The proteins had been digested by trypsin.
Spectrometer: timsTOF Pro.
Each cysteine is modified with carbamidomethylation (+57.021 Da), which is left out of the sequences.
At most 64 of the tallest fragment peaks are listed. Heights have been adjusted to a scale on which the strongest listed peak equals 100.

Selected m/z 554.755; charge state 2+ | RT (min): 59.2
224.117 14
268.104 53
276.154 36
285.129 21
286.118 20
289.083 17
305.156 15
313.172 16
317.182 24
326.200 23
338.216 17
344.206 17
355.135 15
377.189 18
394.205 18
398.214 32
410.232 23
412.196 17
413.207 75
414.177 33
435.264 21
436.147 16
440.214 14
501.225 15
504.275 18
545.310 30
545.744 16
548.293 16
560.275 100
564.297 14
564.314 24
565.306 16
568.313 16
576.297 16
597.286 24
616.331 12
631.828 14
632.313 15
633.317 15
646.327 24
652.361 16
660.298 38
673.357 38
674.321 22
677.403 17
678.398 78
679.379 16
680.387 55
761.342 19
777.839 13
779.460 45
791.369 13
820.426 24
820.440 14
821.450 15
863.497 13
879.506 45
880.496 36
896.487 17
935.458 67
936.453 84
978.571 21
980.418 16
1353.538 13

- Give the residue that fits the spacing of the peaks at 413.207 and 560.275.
  The step is 147.068; phenylalanine (F) has residue mass 147.068 and matches it.

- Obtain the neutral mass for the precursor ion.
  By the relation M = (m/z − 1.00728) × 2, M is 1107.495 Da.

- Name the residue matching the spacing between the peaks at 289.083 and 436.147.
  For a gap of 147.064, the match is phenylalanine (F), with residue mass 147.068.

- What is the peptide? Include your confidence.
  {"(+42.01)-MDFIFHEK": "99%"}

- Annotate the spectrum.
  276.154 y2, 289.083 b2, 398.214 internal-IFH, 413.207 y3, 436.147 b3, 545.744 p-H2O++, 560.275 y4, 673.357 y5, 820.440 y6, 821.450 y6 M+1, 935.458 y7

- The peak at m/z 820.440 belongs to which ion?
  The signal at m/z 820.440 is annotated y6: the last 6 residues (FIFHEK), charge 1+.

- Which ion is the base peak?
  mz=560.275; ion=y4; description=the last 4 residues (FHEK), charge 1+

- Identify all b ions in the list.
  b2 and b3.

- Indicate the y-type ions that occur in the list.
  y2, y3, y4, y5, y6 and y7.